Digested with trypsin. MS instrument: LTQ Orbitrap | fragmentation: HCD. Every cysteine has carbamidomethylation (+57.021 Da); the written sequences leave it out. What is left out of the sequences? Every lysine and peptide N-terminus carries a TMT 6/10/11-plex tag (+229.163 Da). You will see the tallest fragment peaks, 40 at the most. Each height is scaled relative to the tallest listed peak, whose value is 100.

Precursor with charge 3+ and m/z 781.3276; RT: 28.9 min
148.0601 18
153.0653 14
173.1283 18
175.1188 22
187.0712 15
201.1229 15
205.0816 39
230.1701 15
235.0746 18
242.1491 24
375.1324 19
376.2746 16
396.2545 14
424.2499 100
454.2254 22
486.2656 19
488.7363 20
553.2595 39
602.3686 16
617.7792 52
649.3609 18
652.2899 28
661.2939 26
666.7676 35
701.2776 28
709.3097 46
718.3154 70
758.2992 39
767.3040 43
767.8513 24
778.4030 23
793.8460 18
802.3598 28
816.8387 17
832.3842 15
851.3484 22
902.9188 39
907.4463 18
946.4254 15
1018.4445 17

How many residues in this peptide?
Residue count: 19.

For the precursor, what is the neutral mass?
First m/z − 1.00728, then × 3: 2340.961 Da.

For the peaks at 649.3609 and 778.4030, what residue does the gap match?
The separation is 129.0421, consistent with glutamate (E) at residue mass 129.0426.

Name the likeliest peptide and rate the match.
GHPQEES[Phospho]EESNVSM[Oxidation]ASLGE [very high, 99%]

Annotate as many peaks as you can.
y1 148.0601
internal-SL-CO 173.1283
y2-H2O 187.0712
internal-SL 201.1229
y2 205.0816
intact tag 230.1701
internal-SM[Oxidation] 235.0746
a2 396.2545
b2 424.2499
b6^2+ 454.2254
b7-H3PO4^2+ 488.7363
b8-H3PO4^2+ 553.2595
b9-H3PO4^2+ 617.7792
b4 649.3609
b10-H3PO4^2+ 661.2939
b9^2+ 666.7676
b10-H2O^2+ 701.2776
b11-H3PO4^2+ 718.3154
b11-H2O^2+ 758.2992
b11^2+ 767.3040
b12-H3PO4^2+ 767.8513
b5 778.4030
b12^2+ 816.8387
b13-H2O^2+ 851.3484
b6 907.4463

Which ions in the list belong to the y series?
y1 and y2.